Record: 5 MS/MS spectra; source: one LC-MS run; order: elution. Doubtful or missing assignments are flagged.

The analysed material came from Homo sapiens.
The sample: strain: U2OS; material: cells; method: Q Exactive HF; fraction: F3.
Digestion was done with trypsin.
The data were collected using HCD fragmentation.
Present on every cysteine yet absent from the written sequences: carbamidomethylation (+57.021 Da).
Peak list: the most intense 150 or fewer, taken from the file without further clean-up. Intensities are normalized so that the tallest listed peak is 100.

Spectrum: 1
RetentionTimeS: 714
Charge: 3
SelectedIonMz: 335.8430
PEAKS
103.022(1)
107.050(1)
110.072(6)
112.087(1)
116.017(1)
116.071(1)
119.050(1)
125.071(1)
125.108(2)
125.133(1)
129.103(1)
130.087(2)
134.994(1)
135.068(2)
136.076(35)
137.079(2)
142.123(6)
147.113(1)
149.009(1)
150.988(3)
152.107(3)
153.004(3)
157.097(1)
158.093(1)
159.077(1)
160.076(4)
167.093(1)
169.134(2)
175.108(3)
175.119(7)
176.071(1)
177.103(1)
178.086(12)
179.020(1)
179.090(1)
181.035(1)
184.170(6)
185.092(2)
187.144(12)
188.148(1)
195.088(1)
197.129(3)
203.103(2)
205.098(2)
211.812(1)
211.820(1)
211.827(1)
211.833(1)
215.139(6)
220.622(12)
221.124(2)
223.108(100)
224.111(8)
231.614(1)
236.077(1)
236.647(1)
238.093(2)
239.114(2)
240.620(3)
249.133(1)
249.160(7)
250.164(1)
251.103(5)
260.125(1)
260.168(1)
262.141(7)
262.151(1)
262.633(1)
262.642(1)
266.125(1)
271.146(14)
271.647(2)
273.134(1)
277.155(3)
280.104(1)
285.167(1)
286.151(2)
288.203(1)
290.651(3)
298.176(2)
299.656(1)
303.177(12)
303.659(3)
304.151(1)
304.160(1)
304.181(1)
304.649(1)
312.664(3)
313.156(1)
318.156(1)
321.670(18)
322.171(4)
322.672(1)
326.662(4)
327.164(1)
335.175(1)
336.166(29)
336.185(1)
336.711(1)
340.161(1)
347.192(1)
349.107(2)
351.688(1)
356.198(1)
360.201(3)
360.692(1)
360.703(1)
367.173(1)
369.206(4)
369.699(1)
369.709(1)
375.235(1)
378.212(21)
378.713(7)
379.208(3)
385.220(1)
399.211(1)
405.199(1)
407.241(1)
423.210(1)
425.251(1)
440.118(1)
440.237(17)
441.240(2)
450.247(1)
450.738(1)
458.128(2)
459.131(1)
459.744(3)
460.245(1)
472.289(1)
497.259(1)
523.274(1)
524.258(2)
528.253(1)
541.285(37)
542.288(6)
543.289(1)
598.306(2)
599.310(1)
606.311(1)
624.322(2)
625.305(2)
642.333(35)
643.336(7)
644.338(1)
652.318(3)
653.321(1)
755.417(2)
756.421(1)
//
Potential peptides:
  SYLTTHQR | firm
Theoretical neutral mass: 1004.5039 Da
Precursor error: +3.2 ppm
Protein's organism: Homo sapiens
Observed mass: 1004.507 Da
Order not shown by the fragments: none
What each peak is:
- y1, 175.119
- y2, 303.177
- y3, 440.237
- y3^2, 220.622
- y4, 541.285
- y4^2, 271.146
- y5, 642.333
- y5^2, 321.670
- y6, 755.417
- y6^2, 378.212
- y7^2, 459.744
- b2, 251.103
- y1-NH3, 158.093
- y2-H2O, 285.167
- y2-NH3, 286.151
- y3-NH3, 423.210
- y4-H2O, 523.274
- y4-NH3, 524.258
- y4-H2O^2, 262.141
- y4-NH3^2, 262.633
- y5-H2O, 624.322
- y5-NH3, 625.305
- y5-H2O^2, 312.664
- y5-NH3^2, 313.156
- y6-H2O^2, 369.206
- y6-NH3^2, 369.699
- y7-H2O^2, 450.738
- a2, 223.108
- int TT-CO, 175.108
- int TT-H2O, 185.092
- int LT-CO, 187.144
- int LT-H2O, 197.129
- int TT, 203.103
- int LT, 215.139
- int TH, 239.114
- int YL-CO, 249.160
- int HQ, 266.125
- int YL, 277.155
- int TTH, 340.161
- int THQ, 367.173
- immonium H, 110.072
- immonium R-NH3, 112.087
- immonium Y, 136.076
- immonium Y isotope, 137.079
- int LT-CO isotope, 188.148
- y3^2 isotope, 221.124
- a2 isotope, 224.111
- int YL-CO isotope, 250.164
- y4-H2O^2 isotope, 262.642
- y4^2 isotope, 271.647
- y5^2 isotope, 322.171
- y5^2 2nd isotope, 322.672
- y6-H2O^2 isotope, 369.709
- y6^2 isotope, 378.713
- y3 isotope, 441.240
- y7^2 isotope, 460.245
- y4 isotope, 542.288
- y4 2nd isotope, 543.289
- y5 isotope, 643.336
- y5 2nd isotope, 644.338
- y6 isotope, 756.421

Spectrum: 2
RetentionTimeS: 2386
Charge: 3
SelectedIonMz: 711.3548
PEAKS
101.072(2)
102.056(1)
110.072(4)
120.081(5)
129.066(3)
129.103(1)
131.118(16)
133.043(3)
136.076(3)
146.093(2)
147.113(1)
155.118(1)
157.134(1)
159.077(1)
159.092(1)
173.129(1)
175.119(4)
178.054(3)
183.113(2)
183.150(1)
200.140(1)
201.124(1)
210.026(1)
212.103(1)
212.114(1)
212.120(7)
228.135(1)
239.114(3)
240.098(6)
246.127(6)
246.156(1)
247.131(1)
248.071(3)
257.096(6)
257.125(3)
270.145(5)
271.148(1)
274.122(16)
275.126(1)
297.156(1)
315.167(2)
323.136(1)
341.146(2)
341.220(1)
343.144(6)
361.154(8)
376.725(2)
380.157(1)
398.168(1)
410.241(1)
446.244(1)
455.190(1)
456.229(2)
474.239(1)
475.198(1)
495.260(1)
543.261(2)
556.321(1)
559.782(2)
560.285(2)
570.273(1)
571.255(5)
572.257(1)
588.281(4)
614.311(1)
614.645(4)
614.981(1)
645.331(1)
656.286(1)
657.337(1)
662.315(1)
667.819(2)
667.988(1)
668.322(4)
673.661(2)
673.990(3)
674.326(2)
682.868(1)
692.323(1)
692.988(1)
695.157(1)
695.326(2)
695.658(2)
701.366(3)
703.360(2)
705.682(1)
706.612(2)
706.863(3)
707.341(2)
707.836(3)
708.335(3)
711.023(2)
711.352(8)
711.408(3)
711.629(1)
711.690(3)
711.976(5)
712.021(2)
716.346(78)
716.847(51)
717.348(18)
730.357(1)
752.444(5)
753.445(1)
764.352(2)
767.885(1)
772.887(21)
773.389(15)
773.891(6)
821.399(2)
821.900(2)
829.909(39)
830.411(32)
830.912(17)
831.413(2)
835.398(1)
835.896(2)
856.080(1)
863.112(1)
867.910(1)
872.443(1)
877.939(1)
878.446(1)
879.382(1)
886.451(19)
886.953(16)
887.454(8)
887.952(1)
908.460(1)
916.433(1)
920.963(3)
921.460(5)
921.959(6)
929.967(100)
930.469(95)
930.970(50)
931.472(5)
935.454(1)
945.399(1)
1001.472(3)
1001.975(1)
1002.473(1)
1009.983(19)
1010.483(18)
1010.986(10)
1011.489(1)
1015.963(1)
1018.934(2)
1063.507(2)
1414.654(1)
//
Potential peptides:
  ICSLNLPSEESTREINNR | firm
Theoretical neutral mass: 2131.0328 Da
Precursor error: +4.6 ppm
Protein's organism: Homo sapiens
Observed mass: 2131.043 Da
Order not shown by the fragments: S8-E9, S11-R13, E14-N17
What each peak is:
- y1, 175.119
- y5, 645.331
- y8^2, 495.260
- y9^2, 559.782
- y11^2, 667.819
- y12^2, 716.346
- y13^2, 772.887
- y14^2, 829.909
- y15^2, 886.451
- y16^2, 929.967
- y17^2, 1009.983
- y17^3, 673.661
- b2, 274.122
- b3, 361.154
- b4, 474.239
- b5, 588.281
- b6, 701.366
- y12-NH3, 1414.654
- y12-H2O^2, 707.341
- y12-NH3^2, 707.836
- y14-NH3^2, 821.399
- y15-NH3^2, 877.939
- y16-H2O^2, 920.963
- y16-NH3^2, 921.460
- y17-NH3^2, 1001.472
- b3-H2O, 343.144
- b4-H2O, 456.229
- b5-H2O, 570.273
- b5-NH3, 571.255
- a2, 246.127
- a4, 446.244
- a5, 560.285
- parent-NH3^3, 705.682
- parent^3, 711.352
- int SL-CO, 173.129
- int SL-H2O, 183.113
- int LN-CO, 200.140
- int SL, 201.124
- int LN, 228.135
- int CS, 248.071
- int SLN-H2O, 297.156
- int SLN, 315.167
- int LNL, 341.220
- int CSLN, 475.198
- immonium E, 102.056
- immonium C(cam), 133.043
- a2 isotope, 247.131
- b2 isotope, 275.126
- b5-NH3 isotope, 572.257
- y11^2 isotope, 668.322
- y17^3 isotope, 673.990
- y17^3 2nd isotope, 674.326
- y12-NH3^2 isotope, 708.335
- parent^3 isotope, 711.690
- parent^3 2nd isotope, 712.021
- y12^2 isotope, 716.847
- y12^2 2nd isotope, 717.348
- y13^2 isotope, 773.389
- y13^2 2nd isotope, 773.891
- y14-NH3^2 isotope, 821.900
- y14^2 isotope, 830.411
- y14^2 2nd isotope, 830.912
- y14^2 3rd isotope, 831.413
- y15-NH3^2 isotope, 878.446
- y15^2 isotope, 886.953
- y15^2 2nd isotope, 887.454
- y15^2 3rd isotope, 887.952
- y16-NH3^2 isotope, 921.959
- y16^2 isotope, 930.469
- y16^2 2nd isotope, 930.970
- y16^2 3rd isotope, 931.472
- y17-NH3^2 isotope, 1001.975
- y17-NH3^2 2nd isotope, 1002.473
- y17^2 isotope, 1010.483
- y17^2 2nd isotope, 1010.986
- y17^2 3rd isotope, 1011.489

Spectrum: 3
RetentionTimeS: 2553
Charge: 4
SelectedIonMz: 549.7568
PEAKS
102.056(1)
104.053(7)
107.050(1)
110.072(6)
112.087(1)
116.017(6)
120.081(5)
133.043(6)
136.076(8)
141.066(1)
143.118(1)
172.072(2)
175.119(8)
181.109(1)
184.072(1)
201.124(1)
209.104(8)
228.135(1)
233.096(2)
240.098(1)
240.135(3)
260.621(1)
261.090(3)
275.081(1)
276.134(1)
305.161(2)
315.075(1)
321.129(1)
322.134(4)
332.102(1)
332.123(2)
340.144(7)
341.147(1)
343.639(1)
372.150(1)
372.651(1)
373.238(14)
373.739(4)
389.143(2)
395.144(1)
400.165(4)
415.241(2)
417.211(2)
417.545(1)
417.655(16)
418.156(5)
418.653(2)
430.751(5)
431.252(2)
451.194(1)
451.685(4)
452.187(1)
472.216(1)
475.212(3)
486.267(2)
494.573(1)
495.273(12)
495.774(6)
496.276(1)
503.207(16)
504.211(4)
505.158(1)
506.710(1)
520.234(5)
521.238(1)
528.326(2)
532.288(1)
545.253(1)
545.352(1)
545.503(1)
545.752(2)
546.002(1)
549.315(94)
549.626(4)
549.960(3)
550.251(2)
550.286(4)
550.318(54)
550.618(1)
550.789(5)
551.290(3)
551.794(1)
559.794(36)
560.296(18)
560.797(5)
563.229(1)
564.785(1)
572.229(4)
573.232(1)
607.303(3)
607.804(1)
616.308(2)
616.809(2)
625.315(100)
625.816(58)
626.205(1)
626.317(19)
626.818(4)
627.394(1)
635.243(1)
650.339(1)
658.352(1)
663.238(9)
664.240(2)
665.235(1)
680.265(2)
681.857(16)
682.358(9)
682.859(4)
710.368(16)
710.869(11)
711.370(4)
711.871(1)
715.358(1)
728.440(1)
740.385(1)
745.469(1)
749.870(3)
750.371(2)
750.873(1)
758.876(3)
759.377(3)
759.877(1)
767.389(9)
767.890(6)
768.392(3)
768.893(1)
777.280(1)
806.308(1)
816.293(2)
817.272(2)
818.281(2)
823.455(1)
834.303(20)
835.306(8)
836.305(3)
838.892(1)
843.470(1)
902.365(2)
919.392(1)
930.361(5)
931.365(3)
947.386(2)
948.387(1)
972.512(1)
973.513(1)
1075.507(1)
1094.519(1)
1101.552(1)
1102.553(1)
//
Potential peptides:
  HAMYCNGLMEEDTVLTRR | firm
Theoretical neutral mass: 2194.9922 Da
Precursor error: +2.7 ppm
Protein's organism: Homo sapiens
Observed mass: 2194.998 Da
Order not shown by the fragments: H1-A2, T13-V14, L15-R17
What each peak is:
- y1, 175.119
- y4, 545.352
- y6, 745.469
- y6^2, 373.238
- y7^2, 430.751
- y8^2, 495.273
- y9^2, 559.794
- y10^2, 625.315
- y10^3, 417.211
- y11^2, 681.857
- y12^2, 710.368
- y13^2, 767.389
- b2, 209.104
- b3, 340.144
- b4, 503.207
- b5, 663.238
- b5^2, 332.123
- b6, 777.280
- b6^2, 389.143
- b7, 834.303
- b7^2, 417.655
- b8, 947.386
- y3-NH3, 415.241
- y4-NH3, 528.326
- y5-NH3, 627.394
- y6-NH3, 728.440
- y7-NH3, 843.470
- y8-NH3, 972.512
- y8-H2O^2, 486.267
- y9-NH3, 1101.552
- y10-H2O^2, 616.308
- y13-NH3^2, 758.876
- y14-NH3^2, 838.892
- b3-H2O, 322.134
- b7-H2O, 816.293
- b7-NH3, 817.272
- b8-NH3, 930.361
- a2, 181.109
- a4, 475.212
- a5, 635.243
- a7, 806.308
- a8, 919.392
- parent-H2O^4, 545.253
- parent-NH3^4, 545.503
- int NG, 172.072
- int TV, 201.124
- int ME-CO, 233.096
- int ME, 261.090
- int CN, 275.081
- int CNG, 332.102
- int MEED, 505.158
- immonium E, 102.056
- immonium M, 104.053
- immonium H, 110.072
- immonium R-NH3, 112.087
- immonium C(cam), 133.043
- immonium Y, 136.076
- b3 isotope, 341.147
- y6^2 isotope, 373.739
- y10^3 isotope, 417.545
- b7^2 isotope, 418.156
- y7^2 isotope, 431.252
- y8^2 isotope, 495.774
- y8^2 2nd isotope, 496.276
- b4 isotope, 504.211
- parent-NH3^4 isotope, 545.752
- parent-NH3^4 2nd isotope, 546.002
- y9^2 isotope, 560.296
- y9^2 2nd isotope, 560.797
- y10-H2O^2 isotope, 616.809
- y10^2 isotope, 625.816
- y10^2 2nd isotope, 626.317
- y10^2 3rd isotope, 626.818
- b5 isotope, 664.240
- y11^2 isotope, 682.358
- y11^2 2nd isotope, 682.859
- y12^2 isotope, 710.869
- y12^2 2nd isotope, 711.370
- y12^2 3rd isotope, 711.871
- y13-NH3^2 isotope, 759.377
- y13-NH3^2 2nd isotope, 759.877
- y13^2 isotope, 767.890
- y13^2 2nd isotope, 768.392
- y13^2 3rd isotope, 768.893
- b7-NH3 isotope, 818.281
- b7 isotope, 835.306
- b7 2nd isotope, 836.305
- b8-NH3 isotope, 931.365
- b8 isotope, 948.387
- y8-NH3 isotope, 973.513
- y9-NH3 isotope, 1102.553

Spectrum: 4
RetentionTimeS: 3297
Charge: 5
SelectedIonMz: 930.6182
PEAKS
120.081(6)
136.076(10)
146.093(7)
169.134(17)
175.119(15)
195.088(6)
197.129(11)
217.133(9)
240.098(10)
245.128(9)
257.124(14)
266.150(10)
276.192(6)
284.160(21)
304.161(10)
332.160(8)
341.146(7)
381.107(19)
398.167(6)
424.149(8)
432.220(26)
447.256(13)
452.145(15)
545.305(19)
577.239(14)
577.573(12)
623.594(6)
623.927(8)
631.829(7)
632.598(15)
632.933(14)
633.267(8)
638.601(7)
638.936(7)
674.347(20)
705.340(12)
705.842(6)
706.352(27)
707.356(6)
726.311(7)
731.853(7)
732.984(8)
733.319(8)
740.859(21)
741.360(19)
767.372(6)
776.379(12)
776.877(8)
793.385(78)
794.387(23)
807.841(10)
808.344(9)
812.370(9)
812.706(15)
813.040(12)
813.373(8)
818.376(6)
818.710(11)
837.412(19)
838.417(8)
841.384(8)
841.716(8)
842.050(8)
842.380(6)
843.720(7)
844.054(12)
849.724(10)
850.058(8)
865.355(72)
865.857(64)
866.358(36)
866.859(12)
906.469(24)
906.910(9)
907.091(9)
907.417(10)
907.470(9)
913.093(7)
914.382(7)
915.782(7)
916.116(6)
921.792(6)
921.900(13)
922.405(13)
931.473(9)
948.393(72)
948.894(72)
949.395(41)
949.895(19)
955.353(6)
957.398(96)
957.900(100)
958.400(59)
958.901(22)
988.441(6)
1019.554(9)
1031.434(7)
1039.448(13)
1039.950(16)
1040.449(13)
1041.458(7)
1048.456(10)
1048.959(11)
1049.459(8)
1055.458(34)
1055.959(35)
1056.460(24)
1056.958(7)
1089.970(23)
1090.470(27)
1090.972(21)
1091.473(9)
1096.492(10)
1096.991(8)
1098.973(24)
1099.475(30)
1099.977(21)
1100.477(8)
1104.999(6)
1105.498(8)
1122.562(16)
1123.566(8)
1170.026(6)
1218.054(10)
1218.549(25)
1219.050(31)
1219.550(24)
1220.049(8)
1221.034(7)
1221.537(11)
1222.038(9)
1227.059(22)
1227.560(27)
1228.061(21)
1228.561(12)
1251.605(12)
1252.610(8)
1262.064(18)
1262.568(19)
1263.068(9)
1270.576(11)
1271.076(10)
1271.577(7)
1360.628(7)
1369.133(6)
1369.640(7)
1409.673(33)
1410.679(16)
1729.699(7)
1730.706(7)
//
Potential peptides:
  GHYGHECPEREVYDPSPVSPFICYYDDKYEIQ[Deamidated]EREKR | fair
  GHYGHECPEREVYDPSPVSPFICYYDDKYEIQEREKR at M+1 | speculative
Deamidation and a 13C precursor both add about 1 Da.
Protein's organism: Homo sapiens
Observed mass: 4648.055 Da
What each peak is for the leading candidate:
- y1, 175.119
- b2, 195.088
- b12^2, 726.311
- b13^2, 807.841
- b14, 1729.699
- b14^2, 865.355
- b14^3, 577.239
- b16^2, 957.398
- b16^3, 638.601
- b18^2, 1055.458
- b19^2, 1098.973
- b19^3, 732.984
- b21^2, 1221.034
- y16-NH3^2, 1096.492
- b16-H2O^2, 948.393
- b19-H2O^2, 1089.970
- int PV-CO, 169.134
- int PV, 197.129
- int PF-CO, 217.133
- int PF, 245.128
- int SPV-H2O, 266.150
- int SPV, 284.160
- int SPF, 332.160
- immonium F, 120.081
- immonium Y, 136.076
- b14^3 isotope, 577.573
- b16^3 isotope, 638.936
- b19^3 isotope, 733.319
- b13^2 isotope, 808.344
- b14^2 isotope, 865.857
- b14^2 2nd isotope, 866.358
- b14^2 3rd isotope, 866.859
- b16-H2O^2 isotope, 948.894
- b16-H2O^2 2nd isotope, 949.395
- b16-H2O^2 3rd isotope, 949.895
- b16^2 isotope, 957.900
- b16^2 2nd isotope, 958.400
- b16^2 3rd isotope, 958.901
- b18^2 isotope, 1055.959
- b18^2 2nd isotope, 1056.460
- b18^2 3rd isotope, 1056.958
- b19-H2O^2 isotope, 1090.470
- b19-H2O^2 2nd isotope, 1090.972
- b19-H2O^2 3rd isotope, 1091.473
- y16-NH3^2 isotope, 1096.991
- b19^2 isotope, 1099.475
- b19^2 2nd isotope, 1099.977
- b19^2 3rd isotope, 1100.477
- b21^2 isotope, 1221.537
- b21^2 2nd isotope, 1222.038
- b14 isotope, 1730.706

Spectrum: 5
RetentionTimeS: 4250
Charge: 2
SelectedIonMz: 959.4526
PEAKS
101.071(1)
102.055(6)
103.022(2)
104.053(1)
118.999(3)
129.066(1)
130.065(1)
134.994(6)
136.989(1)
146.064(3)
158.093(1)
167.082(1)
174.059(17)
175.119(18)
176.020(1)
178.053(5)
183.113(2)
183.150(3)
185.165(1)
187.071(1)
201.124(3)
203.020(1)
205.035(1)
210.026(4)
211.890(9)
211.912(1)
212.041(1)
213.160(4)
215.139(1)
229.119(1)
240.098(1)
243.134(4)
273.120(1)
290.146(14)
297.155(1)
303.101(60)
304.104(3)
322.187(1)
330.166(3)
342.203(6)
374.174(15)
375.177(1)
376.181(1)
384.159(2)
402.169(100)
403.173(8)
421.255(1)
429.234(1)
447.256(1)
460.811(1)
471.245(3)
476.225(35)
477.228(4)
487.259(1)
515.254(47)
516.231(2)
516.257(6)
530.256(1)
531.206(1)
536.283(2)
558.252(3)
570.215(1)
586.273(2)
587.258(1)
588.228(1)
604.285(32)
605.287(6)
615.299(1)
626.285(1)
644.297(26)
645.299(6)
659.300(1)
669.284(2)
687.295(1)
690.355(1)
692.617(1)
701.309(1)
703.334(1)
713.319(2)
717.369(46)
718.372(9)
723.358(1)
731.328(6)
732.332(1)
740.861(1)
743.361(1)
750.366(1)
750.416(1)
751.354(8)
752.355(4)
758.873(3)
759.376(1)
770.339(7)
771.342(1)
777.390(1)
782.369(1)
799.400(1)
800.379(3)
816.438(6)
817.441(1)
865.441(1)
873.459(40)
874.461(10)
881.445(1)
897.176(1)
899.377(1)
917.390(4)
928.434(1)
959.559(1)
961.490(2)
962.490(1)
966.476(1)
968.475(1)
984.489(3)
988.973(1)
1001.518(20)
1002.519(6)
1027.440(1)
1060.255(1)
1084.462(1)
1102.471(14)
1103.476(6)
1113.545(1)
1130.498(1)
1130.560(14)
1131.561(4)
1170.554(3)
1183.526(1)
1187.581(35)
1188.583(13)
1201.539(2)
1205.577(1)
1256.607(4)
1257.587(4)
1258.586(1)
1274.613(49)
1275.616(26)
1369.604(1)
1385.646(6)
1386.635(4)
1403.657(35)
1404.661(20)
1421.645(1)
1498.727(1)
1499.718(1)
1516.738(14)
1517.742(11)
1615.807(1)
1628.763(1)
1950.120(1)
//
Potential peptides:
  [Acetyl]-MEVLESGEQGVLQWDR | firm
Theoretical neutral mass: 1916.8938 Da
Precursor error: -1.7 ppm
Protein's organism: Homo sapiens
Observed mass: 1916.891 Da
Order not shown by the fragments: none
What each peak is:
- y1, 175.119
- y2, 290.146
- y3, 476.225
- y4, 604.285
- y5, 717.369
- y6, 816.438
- y7, 873.459
- y8, 1001.518
- y9, 1130.560
- y10, 1187.581
- y11, 1274.613
- y12, 1403.657
- y13, 1516.738
- y13^2, 758.873
- y14, 1615.807
- b1, 174.059
- b2, 303.101
- b3, 402.169
- b4, 515.254
- b5, 644.297
- b6, 731.328
- b8, 917.390
- b10, 1102.471
- b11, 1201.539
- b14, 1628.763
- y1-NH3, 158.093
- y2-NH3, 273.120
- y4-H2O, 586.273
- y4-NH3, 587.258
- y8-NH3, 984.489
- y10-NH3, 1170.554
- y11-H2O, 1256.607
- y11-NH3, 1257.587
- y12-H2O, 1385.646
- y13-H2O, 1498.727
- y13-NH3, 1499.718
- y13-NH3^2, 750.366
- b3-H2O, 384.159
- b5-H2O, 626.285
- b6-H2O, 713.319
- b7-H2O, 770.339
- b8-H2O, 899.377
- b9-H2O, 1027.440
- b10-H2O, 1084.462
- b11-H2O, 1183.526
- a1, 146.064
- a3, 374.174
- a4, 487.259
- a6, 703.334
- int VL-CO, 185.165
- int GE, 187.071
- int EV-CO, 201.124
- int VL, 213.160
- int LE-CO, 215.139
- int EV, 229.119
- int LE, 243.134
- int LES, 330.166
- int EVL, 342.203
- int VLES, 429.234
- int EVLE, 471.245
- immonium Q, 101.071
- immonium E, 102.055
- immonium M, 104.053
- b2 isotope, 304.104
- a3 isotope, 375.177
- b3 isotope, 403.173
- y3 isotope, 477.228
- b4 isotope, 516.257
- y4 isotope, 605.287
- b5 isotope, 645.299
- y5 isotope, 718.372
- b6 isotope, 732.332
- y13^2 isotope, 759.376
- b7-H2O isotope, 771.342
- y6 isotope, 817.441
- y7 isotope, 874.461
- y8 isotope, 1002.519
- b10 isotope, 1103.476
- y9 isotope, 1131.561
- y10 isotope, 1188.583
- y11-NH3 isotope, 1258.586
- y11 isotope, 1275.616
- y12 isotope, 1404.661
- y13 isotope, 1517.742